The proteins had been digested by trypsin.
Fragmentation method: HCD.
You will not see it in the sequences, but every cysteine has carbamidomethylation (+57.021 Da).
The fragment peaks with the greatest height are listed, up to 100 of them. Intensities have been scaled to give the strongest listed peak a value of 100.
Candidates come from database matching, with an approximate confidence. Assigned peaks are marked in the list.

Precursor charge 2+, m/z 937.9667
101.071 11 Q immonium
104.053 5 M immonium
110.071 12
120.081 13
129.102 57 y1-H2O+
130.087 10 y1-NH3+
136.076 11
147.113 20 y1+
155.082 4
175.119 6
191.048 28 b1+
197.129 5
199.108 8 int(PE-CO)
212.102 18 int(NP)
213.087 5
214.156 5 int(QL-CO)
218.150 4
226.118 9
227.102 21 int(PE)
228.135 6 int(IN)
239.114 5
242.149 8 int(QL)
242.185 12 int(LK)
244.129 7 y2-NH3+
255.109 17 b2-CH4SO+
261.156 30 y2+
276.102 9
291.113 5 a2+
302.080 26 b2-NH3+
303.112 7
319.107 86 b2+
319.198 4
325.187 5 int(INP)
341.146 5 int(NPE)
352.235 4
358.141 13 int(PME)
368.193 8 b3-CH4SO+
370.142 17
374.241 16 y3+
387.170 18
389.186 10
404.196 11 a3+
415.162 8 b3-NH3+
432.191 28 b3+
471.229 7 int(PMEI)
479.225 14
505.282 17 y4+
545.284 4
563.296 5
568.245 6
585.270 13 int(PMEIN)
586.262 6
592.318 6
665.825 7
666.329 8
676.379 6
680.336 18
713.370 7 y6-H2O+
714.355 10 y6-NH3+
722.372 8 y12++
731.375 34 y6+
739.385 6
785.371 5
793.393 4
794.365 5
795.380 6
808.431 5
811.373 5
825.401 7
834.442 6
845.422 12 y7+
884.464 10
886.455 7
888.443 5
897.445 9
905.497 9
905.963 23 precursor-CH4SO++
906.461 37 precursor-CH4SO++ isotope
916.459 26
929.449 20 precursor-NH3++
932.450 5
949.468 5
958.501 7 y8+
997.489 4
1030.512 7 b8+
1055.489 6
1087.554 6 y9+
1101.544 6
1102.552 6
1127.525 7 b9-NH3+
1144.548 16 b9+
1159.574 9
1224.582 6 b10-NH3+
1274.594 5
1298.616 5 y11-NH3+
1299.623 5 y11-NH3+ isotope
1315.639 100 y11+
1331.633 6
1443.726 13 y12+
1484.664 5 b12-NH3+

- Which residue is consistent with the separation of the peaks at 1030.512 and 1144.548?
  The match is asparagine (N): gap 114.036, residue mass 114.043.

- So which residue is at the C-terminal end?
  Residue: lysine (K).

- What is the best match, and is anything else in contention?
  {"[+43.0058]-M[+15.9949]QLKPMEINPEMLNK": 0.99}